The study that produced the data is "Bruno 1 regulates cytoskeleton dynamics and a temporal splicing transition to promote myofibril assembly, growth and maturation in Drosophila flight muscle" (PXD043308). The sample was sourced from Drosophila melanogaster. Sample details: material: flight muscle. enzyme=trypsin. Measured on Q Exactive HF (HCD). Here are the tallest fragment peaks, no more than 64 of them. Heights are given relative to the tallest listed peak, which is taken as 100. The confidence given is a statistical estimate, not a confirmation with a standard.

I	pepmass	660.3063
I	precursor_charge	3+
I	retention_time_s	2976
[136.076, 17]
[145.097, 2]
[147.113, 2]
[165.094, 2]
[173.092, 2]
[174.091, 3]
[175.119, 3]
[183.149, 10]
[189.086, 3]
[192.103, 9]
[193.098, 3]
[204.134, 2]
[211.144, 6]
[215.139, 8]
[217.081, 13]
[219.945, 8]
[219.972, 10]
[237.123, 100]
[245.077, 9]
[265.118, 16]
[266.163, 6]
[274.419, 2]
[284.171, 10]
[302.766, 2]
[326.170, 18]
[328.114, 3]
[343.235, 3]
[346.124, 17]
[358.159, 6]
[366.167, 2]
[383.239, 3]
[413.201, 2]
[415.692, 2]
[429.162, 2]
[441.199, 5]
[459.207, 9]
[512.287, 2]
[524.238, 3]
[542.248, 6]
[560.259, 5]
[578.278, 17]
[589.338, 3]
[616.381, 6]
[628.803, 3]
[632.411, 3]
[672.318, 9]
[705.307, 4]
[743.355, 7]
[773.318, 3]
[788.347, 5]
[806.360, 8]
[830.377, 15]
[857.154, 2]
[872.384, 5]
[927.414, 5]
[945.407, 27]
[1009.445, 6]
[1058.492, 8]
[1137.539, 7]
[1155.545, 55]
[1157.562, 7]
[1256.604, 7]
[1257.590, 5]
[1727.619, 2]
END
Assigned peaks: 147.113 -> y1 +K | 284.171 -> y2 +H | 383.239 -> y3 +V | 512.287 -> y4 +E | 672.318 -> y5 +C(+57.02) | 743.355 -> y6 +A | 830.377 -> y7 +S | 415.692 -> y7 2+ | 945.407 -> y8 +D | 1058.492 -> y9 +L | 1155.545 -> y10 +P | 578.278 -> y10 2+ | 1256.604 -> y11 +T | 628.803 -> y11 2+ | 265.118 -> b2 +TY | 366.167 -> b3 +T | 266.163 -> y2-H2O | 927.414 -> y8-H2O | 1137.539 -> y10-H2O | 705.307 -> b6-H2O | 806.360 -> b7-H2O | 237.123 -> a2 | 183.149 -> PL-CO internal | 189.086 -> TD-CO internal | 211.144 -> PL internal | 215.139 -> LT internal | 217.081 -> TD internal | 245.077 -> DE internal | 326.170 -> PLD internal | 328.114 -> TDE-H2O internal | 346.124 -> TDE internal | 358.159 -> DEL internal | 413.201 -> PLDS internal | 459.207 -> TDEL internal | 136.076 -> Imm-Y
Peptide: TYTDELTPLDSAC(+57.02)EVHK 99%
PTMs: carbamidomethylation on C13
Monoisotopic mass: 1977.8990 Da
Precursor mass error: -1.0 ppm
Matched intensity: 79%
Cleavages seen: 13 of 16
Protein: NADH dehydrogenase [ubiquinone] iron-sulfur protein 3, mitochondrial (ND-30, Q9VZU4)
Location: 147-163
Organism: Drosophila melanogaster
Order taken from the database: T1-Y2, D4-L6